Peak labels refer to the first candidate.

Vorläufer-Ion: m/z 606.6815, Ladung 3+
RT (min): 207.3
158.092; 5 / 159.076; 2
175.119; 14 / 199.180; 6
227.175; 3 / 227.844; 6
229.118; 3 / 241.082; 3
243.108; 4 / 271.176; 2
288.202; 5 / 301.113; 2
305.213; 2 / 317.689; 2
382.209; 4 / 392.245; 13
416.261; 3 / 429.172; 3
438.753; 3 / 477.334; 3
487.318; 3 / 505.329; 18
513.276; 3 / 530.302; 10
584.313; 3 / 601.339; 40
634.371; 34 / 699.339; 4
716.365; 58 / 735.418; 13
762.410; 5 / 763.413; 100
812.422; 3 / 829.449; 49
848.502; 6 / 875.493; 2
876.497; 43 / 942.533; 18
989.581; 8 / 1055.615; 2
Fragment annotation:
  175.119 y1
  288.202 y2
  416.261 y3
  530.302 y4
  601.339 y5
  716.365 y6
  829.449 y7
  942.533 y8
  1055.615 y9
  392.245 b1
  505.329 b2
  634.371 b3
  763.413 b4
  876.497 b5
  989.581 b6
  158.092 y1-NH3
  271.176 y2-NH3
  513.276 y4-NH3
  584.313 y5-NH3
  699.339 y6-NH3
  812.422 y7-NH3
  487.318 b2-H2O
  477.334 a2
  735.418 a4
  848.502 a5
  199.180 internal LL-CO
  227.175 internal LL
  229.118 internal LD
  243.108 internal NQ
  301.113 internal DAN
  429.172 internal DANQ
  305.213 cleaved tag
Ranking:
- (tmtpro)-SLEELLLDANQLR - 99%
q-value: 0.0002
Neutral mass: 1817.023 Da

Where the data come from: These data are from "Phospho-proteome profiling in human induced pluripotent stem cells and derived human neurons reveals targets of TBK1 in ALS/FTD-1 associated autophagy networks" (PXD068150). This sample is of Homo sapiens origin. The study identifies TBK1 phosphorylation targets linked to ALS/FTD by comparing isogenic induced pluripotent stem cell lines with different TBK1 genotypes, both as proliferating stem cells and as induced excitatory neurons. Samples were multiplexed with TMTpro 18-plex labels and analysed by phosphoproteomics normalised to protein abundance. Cell pellets lysed in guanidine HCl, reduced, alkylated, LysC/trypsin digested, TMTpro 18-plex labelled and pooled; TiO2 phosphopeptide enrichment with flow-through kept; high-pH reversed-phase fractionation; Orbitrap LC-MS/MS with HCD MS2. The sample: method: TMTpro 18-plex, Orbitrap HCD MS2. Proteins were digested with trypsin. Note that fragmentation was by HCD.